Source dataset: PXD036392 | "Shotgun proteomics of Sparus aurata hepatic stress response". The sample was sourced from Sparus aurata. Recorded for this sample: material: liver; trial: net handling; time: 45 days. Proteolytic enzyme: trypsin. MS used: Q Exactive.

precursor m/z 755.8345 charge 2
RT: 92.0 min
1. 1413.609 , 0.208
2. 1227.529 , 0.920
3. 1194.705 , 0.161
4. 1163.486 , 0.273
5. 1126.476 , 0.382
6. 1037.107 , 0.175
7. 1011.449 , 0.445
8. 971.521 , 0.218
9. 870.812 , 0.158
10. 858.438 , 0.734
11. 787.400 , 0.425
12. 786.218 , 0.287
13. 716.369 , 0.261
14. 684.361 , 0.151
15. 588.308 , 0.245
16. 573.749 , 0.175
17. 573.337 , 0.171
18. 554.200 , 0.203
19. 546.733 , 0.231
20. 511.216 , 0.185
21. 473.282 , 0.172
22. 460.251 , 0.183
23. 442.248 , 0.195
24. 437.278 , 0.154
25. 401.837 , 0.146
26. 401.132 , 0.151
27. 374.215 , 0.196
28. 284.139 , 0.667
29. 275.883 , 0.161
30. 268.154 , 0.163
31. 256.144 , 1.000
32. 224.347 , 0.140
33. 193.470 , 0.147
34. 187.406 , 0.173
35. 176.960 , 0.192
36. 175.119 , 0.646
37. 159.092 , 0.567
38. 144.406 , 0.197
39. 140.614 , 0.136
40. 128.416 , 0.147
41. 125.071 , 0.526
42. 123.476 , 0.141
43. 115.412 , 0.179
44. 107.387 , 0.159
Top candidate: PWTDC(cam)DYLAVDR (near certain)
Molecular formula: C66H95N17O22S | Mass error: -0.9 ppm | Intensity explained: 41% | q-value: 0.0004 | Observed mass: 1509.654 Da | Stretches of unproven order: C5-Y7, A9-D11
Peak assignments: imm(W) 159.09, y(1) 175.12, a(2) 256.14, b(2) 284.14, y(4) 460.25, y(5) 573.34, y(8) 1011.45, y(9) 1126.48, y(10) 1227.53, y(11) 1413.61